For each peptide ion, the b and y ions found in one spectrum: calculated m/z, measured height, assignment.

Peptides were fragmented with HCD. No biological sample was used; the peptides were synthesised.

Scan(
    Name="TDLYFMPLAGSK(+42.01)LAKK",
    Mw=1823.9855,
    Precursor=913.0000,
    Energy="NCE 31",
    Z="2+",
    ms2=[(147.113, 0.02, "y1"), (217.082, 0.10, "b2"), (275.208, 0.02, "y2"), (330.166, 0.29, "b3"), (346.245, 0.02, "y3"), (459.329, 0.02, "y4"), (493.229, 0.10, "b4"), (527.835, 0.09, "y10++"), (593.355, 0.04, "y11++"), (629.434, 0.03, "y5"), (640.298, 0.09, "b5"), (716.466, 0.02, "y6"), (748.421, 0.02, "y13++"), (771.338, 0.03, "b6"), (773.488, 0.11, "y7"), (844.525, 0.11, "y8"), (957.609, 0.04, "y9"), (1054.662, 1.00, "y10"), (1185.702, 0.28, "y11"), (1332.771, 0.21, "y12"), (1495.834, 0.05, "y13")]
)

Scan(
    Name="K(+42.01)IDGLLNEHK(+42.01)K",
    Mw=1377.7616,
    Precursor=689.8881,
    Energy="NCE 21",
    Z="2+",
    ms2=[(147.113, 0.05, "y1"), (284.197, 0.37, "b2"), (317.218, 0.15, "y2"), (399.224, 0.36, "b3"), (454.277, 0.10, "y3"), (456.245, 0.11, "b4"), (548.293, 0.20, "y9++"), (569.329, 0.18, "b5"), (583.320, 0.08, "y4"), (616.835, 0.14, "b10++"), (682.413, 0.14, "b6"), (697.363, 0.22, "y5"), (796.456, 0.03, "b7"), (810.447, 0.33, "y6"), (923.531, 0.04, "y7"), (925.499, 0.05, "b8"), (980.552, 0.42, "y8"), (1062.558, 0.10, "b9"), (1095.579, 1.00, "y9"), (1208.663, 0.04, "y10"), (1232.663, 0.11, "b10")]
)

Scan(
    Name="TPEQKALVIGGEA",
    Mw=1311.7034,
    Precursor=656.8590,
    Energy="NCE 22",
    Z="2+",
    ms2=[(199.108, 0.09, "b2"), (219.098, 0.10, "y2"), (276.119, 0.08, "y3"), (328.150, 0.05, "b3"), (333.140, 0.43, "y4"), (434.250, 0.03, "b8++"), (446.225, 0.44, "y5"), (456.209, 0.05, "b4"), (490.792, 0.11, "b9++"), (519.303, 0.05, "b10++"), (545.293, 0.14, "y6"), (547.814, 0.09, "b11++"), (557.809, 0.06, "y11++"), (584.304, 0.07, "b5"), (606.335, 0.24, "y12++"), (612.335, 1.00, "b12++"), (655.341, 0.07, "b6"), (658.377, 0.04, "y7"), (729.414, 0.04, "y8"), (768.425, 0.15, "b7"), (857.509, 0.05, "y9"), (867.493, 0.40, "b8"), (980.578, 0.46, "b9"), (985.568, 0.03, "y10"), (1037.599, 0.09, "b10"), (1094.620, 0.07, "b11"), (1114.610, 0.06, "y11")]
)

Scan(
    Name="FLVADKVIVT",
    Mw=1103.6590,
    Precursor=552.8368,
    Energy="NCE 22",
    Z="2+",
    ms2=[(120.066, 0.37, "y1"), (219.134, 0.37, "y2"), (261.160, 1.00, "b2"), (332.218, 0.02, "y3"), (360.228, 0.24, "b3"), (422.761, 0.11, "y8++"), (431.265, 0.06, "b4"), (443.773, 0.12, "b8++"), (479.303, 0.11, "y9++"), (493.308, 0.22, "b9++"), (546.292, 0.04, "b5"), (559.381, 0.02, "y5"), (674.408, 0.10, "y6"), (745.445, 0.31, "y7"), (773.456, 0.09, "b7"), (844.514, 0.51, "y8"), (886.540, 0.35, "b8"), (957.598, 0.02, "y9"), (985.608, 0.20, "b9")]
)

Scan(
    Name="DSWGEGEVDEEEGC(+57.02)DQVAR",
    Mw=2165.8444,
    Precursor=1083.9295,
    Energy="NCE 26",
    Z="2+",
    ms2=[(175.119, 0.32, "y1"), (246.156, 0.47, "y2"), (345.224, 0.23, "y3"), (389.146, 0.12, "b3"), (446.167, 0.32, "b4"), (473.283, 0.30, "y4"), (575.210, 0.27, "b5"), (588.310, 0.19, "y5"), (632.231, 0.11, "b6"), (748.341, 0.15, "y6"), (761.274, 0.46, "b7"), (805.362, 1.00, "y7"), (860.342, 0.37, "b8"), (861.350, 0.22, "y15++"), (889.860, 0.55, "y16++"), (934.405, 0.56, "y8"), (975.369, 0.08, "b9"), (982.900, 0.89, "y17++"), (1063.447, 0.66, "y9"), (1104.412, 0.12, "b10"), (1192.490, 0.45, "y10"), (1307.517, 0.94, "y11"), (1406.585, 0.38, "y12"), (1592.649, 0.13, "y14")]
)

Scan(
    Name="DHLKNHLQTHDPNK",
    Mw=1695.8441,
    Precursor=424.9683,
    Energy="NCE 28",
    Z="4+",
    ms2=[(147.113, 0.14, "y1"), (179.608, 0.07, "y3++"), (237.121, 0.02, "y4++"), (253.093, 0.74, "b2"), (261.156, 0.12, "y2"), (305.651, 0.05, "y5++"), (356.175, 0.04, "y6++"), (358.208, 1.00, "y3"), (363.853, 0.11, "y9+++"), (366.177, 0.16, "b3"), (373.191, 0.12, "b6++"), (401.867, 0.05, "y10+++"), (408.879, 0.32, "b10+++"), (420.204, 0.09, "y7++"), (429.733, 0.11, "b7++"), (444.565, 0.07, "y11+++"), (447.222, 0.72, "b11+++"), (473.235, 0.21, "y4"), (476.746, 0.14, "y8++"), (479.573, 0.09, "b12+++"), (482.260, 0.37, "y12+++"), (493.762, 0.05, "b8++"), (494.272, 0.05, "b4"), (517.587, 0.14, "b13+++"), (527.946, 0.02, "y13+++"), (544.286, 0.28, "b9++"), (545.275, 0.12, "y9++"), (602.297, 0.07, "y10++"), (610.294, 0.05, "y5"), (612.815, 0.11, "b10++"), (666.344, 0.02, "y11++"), (670.329, 0.19, "b11++"), (711.342, 0.05, "y6"), (745.374, 0.02, "b6"), (1087.564, 0.02, "b9")]
)

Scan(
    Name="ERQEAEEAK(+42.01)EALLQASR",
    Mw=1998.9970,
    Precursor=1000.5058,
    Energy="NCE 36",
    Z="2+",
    ms2=[(175.119, 0.76, "y1"), (286.151, 0.26, "b2"), (543.252, 0.27, "b4"), (657.302, 0.19, "b11++"), (687.415, 0.30, "y6"), (743.332, 0.29, "b6"), (758.452, 1.00, "y7"), (872.374, 0.23, "b7"), (935.984, 0.87, "y16++"), (1057.600, 0.25, "y9"), (1128.637, 0.73, "y10"), (1257.680, 0.61, "y11"), (1313.597, 0.52, "b11"), (1457.759, 0.23, "y13"), (1539.765, 0.26, "b13")]
)

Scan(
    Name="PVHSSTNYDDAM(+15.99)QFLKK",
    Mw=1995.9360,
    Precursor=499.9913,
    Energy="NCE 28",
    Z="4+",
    ms2=[(147.113, 0.30, "y1"), (167.597, 0.03, "b3++"), (197.128, 0.02, "b2"), (211.113, 0.11, "b4++"), (254.629, 0.16, "b5++"), (275.208, 0.23, "y2"), (305.153, 0.11, "b6++"), (334.187, 0.27, "b3"), (362.175, 0.20, "b7++"), (371.187, 0.02, "y9+++"), (388.292, 0.16, "y3"), (405.731, 0.10, "y6++"), (421.219, 0.15, "b4"), (425.541, 0.10, "y10+++"), (441.249, 0.39, "y7++"), (443.706, 0.06, "b8++"), (498.763, 0.54, "y8++"), (501.220, 0.09, "b9++"), (508.251, 0.15, "b5"), (535.360, 0.20, "y4"), (556.276, 1.00, "y9++"), (558.733, 0.15, "b10++"), (594.252, 0.08, "b11++"), (609.299, 0.16, "b6"), (637.808, 0.81, "y10++"), (694.829, 0.36, "y11++"), (723.342, 0.51, "b7"), (745.353, 0.12, "y12++"), (810.454, 0.11, "y6"), (832.385, 0.02, "y14++"), (881.491, 0.07, "y7"), (886.405, 0.03, "b8"), (996.518, 0.08, "y8"), (1111.545, 0.09, "y9")]
)

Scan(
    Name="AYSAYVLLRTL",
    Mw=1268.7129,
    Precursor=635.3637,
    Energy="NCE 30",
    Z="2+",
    ms2=[(132.102, 0.04, "y1"), (233.150, 0.13, "y2"), (235.108, 0.49, "b2"), (322.140, 0.46, "b3"), (389.251, 0.36, "y3"), (393.177, 0.17, "b4"), (502.335, 0.48, "y4"), (556.240, 0.07, "b5"), (615.419, 0.90, "y5"), (714.487, 0.90, "y6"), (877.551, 0.92, "y7"), (948.588, 0.32, "y8"), (1035.620, 1.00, "y9"), (1037.578, 0.12, "b9")]
)

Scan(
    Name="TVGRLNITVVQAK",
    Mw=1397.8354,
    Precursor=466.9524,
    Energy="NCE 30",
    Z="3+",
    ms2=[(147.113, 0.09, "y1"), (201.123, 0.15, "b2"), (218.150, 0.10, "y2"), (321.190, 0.03, "b6++"), (346.208, 0.08, "y3"), (377.732, 0.03, "b7++"), (414.246, 0.01, "b4"), (428.256, 0.03, "b8++"), (445.277, 0.14, "y4"), (527.330, 0.02, "b5"), (544.345, 0.15, "y5"), (591.354, 0.07, "b11++"), (599.867, 1.00, "y11++"), (641.373, 0.17, "b6"), (645.393, 0.17, "y6"), (649.401, 0.16, "y12++"), (754.457, 0.11, "b7"), (758.477, 0.01, "y7"), (855.505, 0.01, "b8"), (1053.641, 0.02, "b10")]
)

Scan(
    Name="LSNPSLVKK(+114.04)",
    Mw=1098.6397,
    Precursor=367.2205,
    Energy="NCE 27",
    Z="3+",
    ms2=[(201.123, 0.19, "b2"), (244.663, 0.03, "y3++"), (261.156, 0.02, "y1"), (315.166, 0.18, "b3"), (389.251, 0.68, "y2"), (393.248, 1.00, "y6++"), (412.219, 0.11, "b4"), (450.269, 0.03, "y7++"), (488.319, 0.68, "y3"), (499.251, 0.12, "b5"), (601.403, 0.43, "y4"), (612.335, 0.02, "b6"), (688.435, 0.32, "y5"), (785.488, 0.43, "y6")]
)

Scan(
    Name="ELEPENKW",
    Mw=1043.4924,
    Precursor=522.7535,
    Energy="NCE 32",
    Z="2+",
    ms2=[(205.097, 0.18, "y1"), (243.134, 0.32, "b2"), (333.192, 0.19, "y2"), (337.169, 0.69, "y5++"), (372.177, 0.06, "b3"), (447.235, 0.26, "y3"), (576.278, 0.12, "y4"), (598.272, 0.03, "b5"), (673.330, 1.00, "y5"), (802.373, 0.11, "y6"), (915.457, 0.03, "y7")]
)